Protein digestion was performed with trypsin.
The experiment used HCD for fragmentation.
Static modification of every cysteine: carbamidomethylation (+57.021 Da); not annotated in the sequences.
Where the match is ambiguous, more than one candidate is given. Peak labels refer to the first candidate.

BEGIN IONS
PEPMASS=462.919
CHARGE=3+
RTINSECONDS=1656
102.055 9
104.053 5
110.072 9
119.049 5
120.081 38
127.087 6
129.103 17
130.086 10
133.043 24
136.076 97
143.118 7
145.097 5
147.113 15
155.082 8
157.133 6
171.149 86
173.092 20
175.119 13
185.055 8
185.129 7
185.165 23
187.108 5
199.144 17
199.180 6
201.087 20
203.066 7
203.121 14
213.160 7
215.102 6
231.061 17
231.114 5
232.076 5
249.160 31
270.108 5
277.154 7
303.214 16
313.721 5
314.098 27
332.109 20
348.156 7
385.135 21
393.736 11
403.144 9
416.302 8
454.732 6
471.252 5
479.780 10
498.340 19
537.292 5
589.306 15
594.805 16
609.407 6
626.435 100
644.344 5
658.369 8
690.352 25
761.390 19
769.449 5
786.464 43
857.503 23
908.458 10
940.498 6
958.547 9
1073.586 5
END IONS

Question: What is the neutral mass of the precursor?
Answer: 1385.735 Da, from (m/z − 1.00728) × 3.

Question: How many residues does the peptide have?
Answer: 12 amino acid residues.

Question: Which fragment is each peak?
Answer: 147.113 = y1 +K | 303.214 = y2 +R | 416.302 = y3 +L | 626.435 = y5 +PL | 313.721 = y5++ | 786.464 = y6 +C | 393.736 = y6++ | 857.503 = y7 +A | 958.547 = y8 +T | 479.780 = y8++ | 1073.586 = y9 +D | 537.292 = y9++ | 594.805 = y10++ +D | 644.344 = y11++ +V | 199.144 = b2 +VV | 129.103 = y1-H2O | 130.086 = y1-NH3 | 609.407 = y5-NH3 | 171.149 = a2 | 314.098 = int. DDT-H2O | 332.109 = int. DDT | 403.144 = int. DDTA | 133.043 = imm(C(cam))

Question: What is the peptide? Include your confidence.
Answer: VVDDTACPLLRK, 0.99
Probably co-isolated: YLAEFATGNDRK, 3+, precursor 462.23. Ions: 277.154 = b2 | 589.306 = y5 | 690.352 = y6 | 761.390 = y7 | 908.458 = y8